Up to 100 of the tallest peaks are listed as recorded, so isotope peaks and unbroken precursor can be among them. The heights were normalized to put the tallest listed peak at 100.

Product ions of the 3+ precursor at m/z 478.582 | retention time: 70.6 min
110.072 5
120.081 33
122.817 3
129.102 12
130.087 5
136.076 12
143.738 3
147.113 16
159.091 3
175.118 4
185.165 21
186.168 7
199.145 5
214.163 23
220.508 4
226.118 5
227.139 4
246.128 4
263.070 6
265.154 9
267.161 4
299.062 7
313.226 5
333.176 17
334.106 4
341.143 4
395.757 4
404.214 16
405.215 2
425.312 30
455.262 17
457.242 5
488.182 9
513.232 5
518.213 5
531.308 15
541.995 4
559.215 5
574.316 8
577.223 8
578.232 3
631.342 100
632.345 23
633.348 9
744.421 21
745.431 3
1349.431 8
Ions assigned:
147.113: y1 +K
333.176: y3 +GE
404.214: y4 +A
574.316: y6 +GL
631.342: y7 +G
744.421: y8 +I
263.070: b2 +M[Oxidation]D
334.106: b3 +A
577.223: b6 +ATA
129.102: y1-18
130.087: y1-17
341.143: b4-64
488.182: b5-18
513.232: b6-64
559.215: b6-18
405.215: y4+i
632.345: y7+i
633.348: y7+2i
745.431: y8+i
Best hit: M[Oxidation]DAATALIGGLAGEK - high, 99%
Elemental formula: C60H104N16O22S; Calculated monoisotopic mass: 1432.7232 Da; Cleavages seen: 9 of 14; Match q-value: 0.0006; Protein match: Male fertility factor kl3 (kl-3, A8Y5B7); Position in protein: 3449-3463; Protein's organism: Drosophila melanogaster; Measured neutral mass: 1432.724 Da; Order not fixed by the main ion series: M1-D2, A4-A6, G10-L11, G13-E14

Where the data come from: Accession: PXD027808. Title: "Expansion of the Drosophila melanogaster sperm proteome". The origin of the sample is Drosophila melanogaster. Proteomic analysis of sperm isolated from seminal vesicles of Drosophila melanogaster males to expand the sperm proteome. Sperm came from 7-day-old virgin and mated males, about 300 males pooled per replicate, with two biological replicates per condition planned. The sample: strain: w1118; material: sperm from seminal vesicles; time: 7 days old; medium: cornmeal medium. Peptides were generated by digestion with trypsin. Analysis was carried out on Q Exactive.